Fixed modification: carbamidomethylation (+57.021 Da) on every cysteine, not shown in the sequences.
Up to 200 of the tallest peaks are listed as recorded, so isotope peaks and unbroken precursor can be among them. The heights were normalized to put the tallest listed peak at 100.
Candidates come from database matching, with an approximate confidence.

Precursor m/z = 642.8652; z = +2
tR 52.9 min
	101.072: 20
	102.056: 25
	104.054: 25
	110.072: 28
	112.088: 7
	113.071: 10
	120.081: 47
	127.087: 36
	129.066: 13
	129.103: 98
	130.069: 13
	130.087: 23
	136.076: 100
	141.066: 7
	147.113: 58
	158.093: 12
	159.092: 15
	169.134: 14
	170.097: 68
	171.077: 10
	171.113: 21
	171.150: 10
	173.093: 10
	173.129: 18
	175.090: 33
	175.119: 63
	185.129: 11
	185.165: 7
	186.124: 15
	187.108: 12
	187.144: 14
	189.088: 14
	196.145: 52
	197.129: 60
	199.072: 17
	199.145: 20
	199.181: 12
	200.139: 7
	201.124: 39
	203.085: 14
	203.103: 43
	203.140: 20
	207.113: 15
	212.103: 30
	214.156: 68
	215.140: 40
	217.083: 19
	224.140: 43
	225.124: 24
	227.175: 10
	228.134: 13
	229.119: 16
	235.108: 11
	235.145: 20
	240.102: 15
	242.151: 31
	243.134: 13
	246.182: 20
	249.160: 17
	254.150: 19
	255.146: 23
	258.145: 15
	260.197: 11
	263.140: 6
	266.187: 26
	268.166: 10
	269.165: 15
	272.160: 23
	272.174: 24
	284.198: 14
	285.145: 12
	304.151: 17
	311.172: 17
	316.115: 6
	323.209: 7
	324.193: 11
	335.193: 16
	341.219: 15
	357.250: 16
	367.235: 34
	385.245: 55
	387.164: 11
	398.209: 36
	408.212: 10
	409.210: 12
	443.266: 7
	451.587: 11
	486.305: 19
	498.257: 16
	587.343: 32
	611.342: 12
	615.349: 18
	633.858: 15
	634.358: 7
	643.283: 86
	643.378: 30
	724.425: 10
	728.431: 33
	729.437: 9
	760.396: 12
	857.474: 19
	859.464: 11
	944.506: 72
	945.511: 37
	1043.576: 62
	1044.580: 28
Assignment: QLVSELETLPR
Confidence: 0.99
Modified residues: none
Molecular formula: C56H97N15O19
Monoisotopic mass: 1283.7085 Da
Precursor mass error: +5.7 ppm
Bond coverage: 8 of 10
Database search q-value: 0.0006
Protein's organism: Equus caballus
Precursor neutral mass: 1283.716 Da
Residues whose order the peaks leave open: Q1-L2, T8-L9
Peak identities:
| m/z | ion |
|---|---|
| 175.119 | y1 |
| 272.174 | y2 |
| 486.305 | y4 |
| 615.349 | y5 |
| 728.431 | y6 |
| 857.474 | y7 |
| 944.506 | y8 |
| 1043.576 | y9 |
| 242.151 | b2 |
| 341.219 | b3 |
| 158.093 | y1-NH3 |
| 255.146 | y2-NH3 |
| 224.140 | b2-H2O |
| 225.124 | b2-NH3 |
| 323.209 | b3-H2O |
| 324.193 | b3-NH3 |
| 101.072 | a1 |
| 214.156 | a2 |
| 633.858 | prec-H2O^2 |
| 102.056 | immonium E |
| 112.088 | immonium R-NH3 |
| 634.358 | prec-H2O^2 iso1 |
| 729.437 | y6 iso1 |
| 945.511 | y8 iso1 |
| 1044.580 | y9 iso1 |

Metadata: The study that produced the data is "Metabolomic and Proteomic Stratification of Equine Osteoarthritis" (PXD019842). Biological source: Equus caballus. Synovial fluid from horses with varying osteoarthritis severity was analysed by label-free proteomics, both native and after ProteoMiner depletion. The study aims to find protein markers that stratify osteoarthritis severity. Protein cleavage by trypsin. These spectra were measured on Q Exactive.